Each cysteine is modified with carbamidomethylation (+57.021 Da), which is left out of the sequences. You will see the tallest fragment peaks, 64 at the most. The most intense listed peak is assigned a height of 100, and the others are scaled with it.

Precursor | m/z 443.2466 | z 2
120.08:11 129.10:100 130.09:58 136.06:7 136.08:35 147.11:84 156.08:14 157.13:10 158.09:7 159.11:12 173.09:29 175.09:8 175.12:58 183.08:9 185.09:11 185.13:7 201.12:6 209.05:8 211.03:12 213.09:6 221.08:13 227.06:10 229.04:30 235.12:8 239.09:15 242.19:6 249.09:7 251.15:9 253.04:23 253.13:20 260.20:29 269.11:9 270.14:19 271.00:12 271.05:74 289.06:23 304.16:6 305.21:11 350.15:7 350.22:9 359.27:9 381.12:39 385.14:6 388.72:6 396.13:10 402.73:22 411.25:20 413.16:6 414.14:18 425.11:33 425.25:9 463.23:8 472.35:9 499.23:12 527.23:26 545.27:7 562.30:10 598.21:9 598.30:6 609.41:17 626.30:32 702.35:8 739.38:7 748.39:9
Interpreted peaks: y1 +K at 147.11, y2 +L at 260.20, y3 +V at 359.27, y4 +L at 472.35, y5 +H at 609.41, y5^2 at 305.21, b3 +M[Oxidation]EH at 414.14, b4 +L at 527.23, b5 +V at 626.30, b6 +L at 739.38, y1-H2O at 129.10, y1-NH3 at 130.09, y2-H2O at 242.19, b2-CH4SO at 213.09, b3-CH4SO at 350.15, b3-H2O at 396.13, b4-CH4SO at 463.23, b5-CH4SO at 562.30, a2 at 249.09, a4 at 499.23, a5 at 598.30, p-CH4SO^2 at 411.25, internal HLV at 350.22
Shortlist:
1. M[Oxidation]EHLVLK	firm, 99%
Mods: oxidation on M1
Formula: C39H68N10O11S
Calculated mass: 884.4790 Da
Precursor mass error: -0.4 ppm
Share of listed intensity explained: 43%
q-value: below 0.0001
Protein match: Cyclin-A2 (CCNA2, P20248)
Protein's organism: Homo sapiens
Residues the ladder does not order: M1-E2

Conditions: Material from Homo sapiens was analysed. Conditions of this sample: strain: MOLM-14; material: cells; genotype: NRAS G12C; extract: multiplexed kinase inhibitor bead enrichment. Proteolysis was carried out with trypsin. For these measurements the instrument was Q Exactive HF and fragmentation was done by HCD.